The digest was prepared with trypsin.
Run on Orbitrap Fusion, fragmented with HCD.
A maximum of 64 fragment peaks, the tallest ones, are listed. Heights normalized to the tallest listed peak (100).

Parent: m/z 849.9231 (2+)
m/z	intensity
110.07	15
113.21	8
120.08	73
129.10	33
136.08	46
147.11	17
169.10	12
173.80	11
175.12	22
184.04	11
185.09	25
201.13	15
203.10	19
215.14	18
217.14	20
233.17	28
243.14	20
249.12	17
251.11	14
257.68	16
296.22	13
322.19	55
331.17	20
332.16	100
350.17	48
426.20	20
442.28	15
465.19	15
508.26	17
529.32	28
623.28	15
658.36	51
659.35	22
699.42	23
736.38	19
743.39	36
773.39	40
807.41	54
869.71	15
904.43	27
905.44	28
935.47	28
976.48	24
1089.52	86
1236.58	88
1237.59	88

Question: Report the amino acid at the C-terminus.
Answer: Arginine (R).

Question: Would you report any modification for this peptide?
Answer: Yes, it bears deamidation on N9.

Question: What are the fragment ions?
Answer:
120.08  imm. F
175.12  y1
185.09  b2-H2O
203.10  b2
249.12  int(TF)
332.16  b3-H2O
350.17  b3
442.28  y4
529.32  y5
658.36  y6
773.39  y7
904.43  y8
905.44  y8 iso1
1089.52  y10
1236.58  y11
1237.59  y11 iso1

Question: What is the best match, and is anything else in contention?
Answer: TTFIFGQMN[+0.9840]ESPGLR
P(correct): 0.99
Alternative assignments: none

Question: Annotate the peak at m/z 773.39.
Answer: The identity of the m/z 773.39 peak is y7: the last 7 residues (NESPGLR), charge 1+.